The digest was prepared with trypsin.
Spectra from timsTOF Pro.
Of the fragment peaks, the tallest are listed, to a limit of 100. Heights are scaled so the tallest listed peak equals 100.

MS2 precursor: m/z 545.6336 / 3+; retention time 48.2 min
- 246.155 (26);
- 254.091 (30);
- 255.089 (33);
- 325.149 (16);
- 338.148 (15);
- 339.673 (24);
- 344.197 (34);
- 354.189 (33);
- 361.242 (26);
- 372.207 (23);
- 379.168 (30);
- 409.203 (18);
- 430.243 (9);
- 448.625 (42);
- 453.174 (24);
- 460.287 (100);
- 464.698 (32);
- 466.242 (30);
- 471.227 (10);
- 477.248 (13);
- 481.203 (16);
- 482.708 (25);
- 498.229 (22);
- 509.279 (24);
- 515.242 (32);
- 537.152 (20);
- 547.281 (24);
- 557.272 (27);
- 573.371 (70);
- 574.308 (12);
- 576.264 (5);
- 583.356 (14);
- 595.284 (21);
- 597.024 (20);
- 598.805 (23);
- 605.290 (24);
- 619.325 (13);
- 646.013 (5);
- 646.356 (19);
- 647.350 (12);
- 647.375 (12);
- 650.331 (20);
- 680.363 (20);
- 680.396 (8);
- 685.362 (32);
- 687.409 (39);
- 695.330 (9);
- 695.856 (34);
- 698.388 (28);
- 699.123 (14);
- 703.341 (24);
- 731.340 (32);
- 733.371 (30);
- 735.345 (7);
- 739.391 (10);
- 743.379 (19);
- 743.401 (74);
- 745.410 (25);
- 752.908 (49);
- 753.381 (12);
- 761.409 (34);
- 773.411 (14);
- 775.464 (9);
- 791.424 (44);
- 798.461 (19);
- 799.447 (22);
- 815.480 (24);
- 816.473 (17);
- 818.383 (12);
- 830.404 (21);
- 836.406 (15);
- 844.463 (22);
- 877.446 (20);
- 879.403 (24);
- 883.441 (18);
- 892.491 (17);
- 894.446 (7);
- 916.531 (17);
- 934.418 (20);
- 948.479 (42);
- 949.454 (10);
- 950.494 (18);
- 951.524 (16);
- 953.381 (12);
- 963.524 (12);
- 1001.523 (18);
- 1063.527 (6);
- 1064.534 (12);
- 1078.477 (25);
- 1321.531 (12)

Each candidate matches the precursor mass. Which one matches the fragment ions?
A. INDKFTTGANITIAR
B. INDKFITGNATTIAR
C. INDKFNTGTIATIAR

Pick A, INDKFTTGANITIAR. Counting the matched b and y ions gives 10 for A, 4 for B and 4 for C.

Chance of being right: 99%
Fragment matches: 460.287 is y4, 573.371 is y5, 948.479 is b9, 687.409 is y6, 695.856 is y13-17^2, 761.409 is y14^2, 246.155 is y2, 509.279 is y10^2, 815.480 is y8, 877.446 is b8, 798.461 is y8-17, 916.531 is y9, 325.149 is b3-18, 574.308 is y11-17^2